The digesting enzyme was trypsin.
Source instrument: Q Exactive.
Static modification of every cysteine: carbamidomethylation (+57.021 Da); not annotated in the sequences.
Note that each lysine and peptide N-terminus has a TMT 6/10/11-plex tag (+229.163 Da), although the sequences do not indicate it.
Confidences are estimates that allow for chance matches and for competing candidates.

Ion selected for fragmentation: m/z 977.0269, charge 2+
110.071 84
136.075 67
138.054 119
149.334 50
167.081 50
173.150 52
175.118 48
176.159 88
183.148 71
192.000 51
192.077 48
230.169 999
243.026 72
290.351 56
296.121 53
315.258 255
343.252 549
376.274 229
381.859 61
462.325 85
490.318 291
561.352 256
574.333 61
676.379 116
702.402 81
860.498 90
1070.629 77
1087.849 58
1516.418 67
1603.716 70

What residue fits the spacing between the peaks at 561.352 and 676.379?
The difference is 115.027, which corresponds to aspartate (D), residue mass 115.027.

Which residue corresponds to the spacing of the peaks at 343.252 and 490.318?
Delta = 147.066; match: phenylalanine (F) (residue mass 147.068).

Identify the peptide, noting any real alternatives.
{"LFPDT[+79.9663]PLALDANK": "99%"}

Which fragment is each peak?
230.169 -> cleaved tag, 315.258 -> a1, 343.252 -> b1, 376.274 -> y1, 462.325 -> a2, 490.318 -> b2, 561.352 -> y3, 676.379 -> y4, 702.402 -> b4, 860.498 -> y6, 1070.629 -> y8

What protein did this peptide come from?
Interleukin enhancer-binding factor 3 (ILF3, Q12906), residues 588 to 600.

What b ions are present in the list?
b1, b2 and b4.